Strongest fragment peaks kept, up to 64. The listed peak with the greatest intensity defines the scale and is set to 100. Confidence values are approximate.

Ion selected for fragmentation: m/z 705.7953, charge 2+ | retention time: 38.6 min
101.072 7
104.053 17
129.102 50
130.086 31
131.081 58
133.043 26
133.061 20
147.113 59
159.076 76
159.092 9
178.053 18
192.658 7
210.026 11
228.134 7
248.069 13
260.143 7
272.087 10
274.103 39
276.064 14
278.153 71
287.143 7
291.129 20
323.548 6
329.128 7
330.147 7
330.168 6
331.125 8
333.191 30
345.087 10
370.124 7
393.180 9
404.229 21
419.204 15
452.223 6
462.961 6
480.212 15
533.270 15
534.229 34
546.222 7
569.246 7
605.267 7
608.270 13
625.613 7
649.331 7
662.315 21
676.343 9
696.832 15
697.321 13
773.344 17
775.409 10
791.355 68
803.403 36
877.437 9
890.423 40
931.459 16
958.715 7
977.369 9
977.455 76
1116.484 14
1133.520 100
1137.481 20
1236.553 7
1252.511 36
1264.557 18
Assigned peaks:
ion	m/z
y1	147.11
y2	333.19
y3	404.23
y4	533.27
y5	662.32
y6	791.36
y7	890.42
y8	977.46
y9	1137.48
y9(2+)	569.25
y10	1252.51
b2	159.08
b3	274.10
y1-H2O	129.10
y1-NH3	130.09
y6-H2O	773.34
a2	131.08
int. C[+57.0215]S	248.07
int. DC[+57.0215]	276.06
Imm-C(cam)	133.04
Imm-W	159.09
Potential peptides:
1. SADC[+57.0215]SVEEEAWK 0.99
Elemental formula: C58H87N15O24S; Share of listed intensity explained: 53%; Cleavages seen: 10 of 11; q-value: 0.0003; Precursor neutral mass: 1409.576 Da; Residues whose order the peaks leave open: S1-A2
Another precursor seems to contribute: RFDDAVVQSDMK, 2+, precursor 705.84. Ions: y2 278.15, y3 393.18, b3 419.20, y4 480.21, b4 534.23, b5 605.27, y5 608.27, b7 803.40, y8 877.44, b8 931.46, b10 1133.52, b11 1264.56

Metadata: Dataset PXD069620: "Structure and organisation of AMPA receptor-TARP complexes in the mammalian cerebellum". Sample from Sus scrofa domesticus. The sample: material: cerebellar synaptosome AMPA receptor complexes; treatment: GluA4 nanobody (Nb74) pull-down. Proteins were digested with trypsin. Fragmentation was carried out by HCD, with Q Exactive Plus as the instrument.